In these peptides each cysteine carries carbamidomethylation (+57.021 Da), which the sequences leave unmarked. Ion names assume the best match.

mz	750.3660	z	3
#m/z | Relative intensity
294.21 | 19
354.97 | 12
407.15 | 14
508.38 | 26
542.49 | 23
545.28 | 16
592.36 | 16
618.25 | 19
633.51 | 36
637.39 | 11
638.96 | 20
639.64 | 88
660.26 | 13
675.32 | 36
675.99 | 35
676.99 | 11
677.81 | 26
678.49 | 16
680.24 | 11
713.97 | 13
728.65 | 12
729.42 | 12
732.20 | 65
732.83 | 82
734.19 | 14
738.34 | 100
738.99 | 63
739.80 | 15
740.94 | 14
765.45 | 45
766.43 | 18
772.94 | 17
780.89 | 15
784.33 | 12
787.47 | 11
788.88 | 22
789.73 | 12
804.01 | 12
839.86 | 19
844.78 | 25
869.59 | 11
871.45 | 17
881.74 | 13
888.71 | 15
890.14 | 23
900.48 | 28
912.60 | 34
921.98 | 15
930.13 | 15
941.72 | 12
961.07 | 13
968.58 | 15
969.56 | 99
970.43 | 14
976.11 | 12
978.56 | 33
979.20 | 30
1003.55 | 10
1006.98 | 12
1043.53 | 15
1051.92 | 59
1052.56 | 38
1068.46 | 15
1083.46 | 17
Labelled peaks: y2 = 294.21 | y4 = 508.38 | y6 = 765.45 | y7 = 912.60 | y8 = 969.56 | y9 = 1083.46 | y9^2 = 542.49 | y11^2 = 675.32 | y12^2 = 732.20 | y13^2 = 788.88 | y15^2 = 888.71 | b6 = 545.28 | b8 = 787.47 | b9 = 900.48 | b16^2 = 871.45 | b17^2 = 921.98 | b18^2 = 978.56 | b19^2 = 1051.92 | y14-H3PO4^2 = 804.01 | y16-H3PO4^2 = 890.14 | y18-H3PO4^2 = 976.11 | y6 13C = 766.43 | y8 13C = 970.43
Leading candidate: VTTATAQNLS(+79.97)VNGFEQTLFK (confidence 99%)
Mods: phosphorylation on S10; Molecular formula: C96H154N25O35P; Explained intensity: 41%

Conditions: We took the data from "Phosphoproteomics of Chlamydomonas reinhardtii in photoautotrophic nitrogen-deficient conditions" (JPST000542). Recorded for this sample: organism: Chlamydomonas reinhardtii; material: cells; genotype: tar1-1 mutant; medium: photoautotrophic, nitrogen-deficient, air with 5% CO2. Proteins were subjected to digestion with trypsin. Mass spectrometer used: LTQ Orbitrap. Fragment masses are of low resolution, good to about 0.5 m/z.